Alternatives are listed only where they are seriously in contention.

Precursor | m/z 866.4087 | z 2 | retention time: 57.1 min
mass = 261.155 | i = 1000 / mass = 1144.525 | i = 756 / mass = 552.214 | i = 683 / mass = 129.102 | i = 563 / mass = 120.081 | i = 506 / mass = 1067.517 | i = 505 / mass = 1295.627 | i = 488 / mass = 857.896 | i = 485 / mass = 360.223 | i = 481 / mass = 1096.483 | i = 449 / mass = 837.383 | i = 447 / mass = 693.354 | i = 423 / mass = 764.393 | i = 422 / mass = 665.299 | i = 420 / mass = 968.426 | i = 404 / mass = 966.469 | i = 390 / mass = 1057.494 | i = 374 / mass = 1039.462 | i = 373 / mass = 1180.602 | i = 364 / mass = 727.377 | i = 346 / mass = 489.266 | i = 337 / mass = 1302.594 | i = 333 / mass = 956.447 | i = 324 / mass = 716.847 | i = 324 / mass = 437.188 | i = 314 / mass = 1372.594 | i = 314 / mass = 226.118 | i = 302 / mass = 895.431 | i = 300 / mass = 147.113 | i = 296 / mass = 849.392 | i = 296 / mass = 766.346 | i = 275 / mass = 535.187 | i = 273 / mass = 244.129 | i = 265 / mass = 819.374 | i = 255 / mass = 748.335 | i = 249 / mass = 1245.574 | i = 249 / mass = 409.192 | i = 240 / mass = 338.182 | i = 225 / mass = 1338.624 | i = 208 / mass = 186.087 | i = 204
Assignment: NANHDLTAMAGFEVNK
Match confidence: 99%
Modifications: none; Monoisotopic mass: 1730.8046 Da; Bond coverage: 14 of 15; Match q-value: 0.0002; Protein: TonB-dependent receptor, plug (PBR_0911, D8DVB1); Position in protein: 544-559; Species: Segatella baroniae
Peak annotations: 120.08 imm F; 129.10 y1-H2O; 147.11 y1; 186.09 b2; 244.13 y2-NH3; 261.16 y2; 360.22 y3; 409.19 a4; 437.19 b4; 489.27 y4; 535.19 b5-NH3; 552.21 b5; 665.30 b6; 693.35 y6; 716.85 y13 2+; 748.34 b7-H2O; 764.39 y7; 766.35 b7; 819.37 b8-H2O; 837.38 b8; 857.90 p-NH3 2+; 895.43 y8; 966.47 y9; 968.43 b9; 1039.46 b10; 1067.52 y10; 1096.48 b11; 1180.60 y11; 1295.63 y12; 1372.59 b13

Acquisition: The specimen is from Segatella baroniae B14. Prevotella bryantii B14 was grown anaerobically with or without monensin (ethanol vehicle control) and sampled over 72 h for label-free proteomics. The design compares monensin-treated and control cultures across time points, with triplicate cultures. Experimental condition: strain: B14; material: cells; medium: M2-B. Digestion of the proteins employed trypsin. Spectra were recorded on Q Exactive HF using HCD fragmentation.